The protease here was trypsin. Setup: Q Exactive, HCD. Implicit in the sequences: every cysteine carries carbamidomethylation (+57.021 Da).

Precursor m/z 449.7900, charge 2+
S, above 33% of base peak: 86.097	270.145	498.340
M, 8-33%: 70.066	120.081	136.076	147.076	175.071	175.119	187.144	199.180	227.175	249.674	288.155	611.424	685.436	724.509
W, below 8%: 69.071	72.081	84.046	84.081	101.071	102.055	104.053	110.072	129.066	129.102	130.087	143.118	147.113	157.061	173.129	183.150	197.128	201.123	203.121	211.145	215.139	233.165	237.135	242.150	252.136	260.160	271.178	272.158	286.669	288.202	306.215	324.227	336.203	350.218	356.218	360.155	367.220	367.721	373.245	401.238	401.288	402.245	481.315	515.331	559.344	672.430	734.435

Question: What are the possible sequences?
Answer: SSILPLLR
Estimated probability: 0.99

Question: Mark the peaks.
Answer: 70.066 = imm(P), 86.097 = imm(L/I), 147.076 = a2, 157.061 = b2-H2O, 173.129 = int. SI-CO, 175.071 = b2, 175.119 = y1, 183.150 = int. LP-CO, 199.180 = int. IL-CO, 201.123 = int. SI, 211.145 = int. LP, 227.175 = int. IL, 249.674 = y4²⁺, 260.160 = a3, 270.145 = b3-H2O, 271.178 = y2-NH3, 288.155 = b3, 288.202 = y2, 306.215 = y5²⁺, 324.227 = int. ILP, 373.245 = a4, 401.238 = b4, 401.288 = y3, 481.315 = y4-NH3, 498.340 = y4, 611.424 = y5, 724.509 = y6

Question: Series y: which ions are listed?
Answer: y1, y2, y3, y4, y5 and y6.

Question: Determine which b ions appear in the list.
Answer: b2, b3 and b4.

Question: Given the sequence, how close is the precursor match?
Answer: The expected m/z is 449.7897, making the error +0.8 ppm.

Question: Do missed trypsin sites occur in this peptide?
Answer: Count: 0.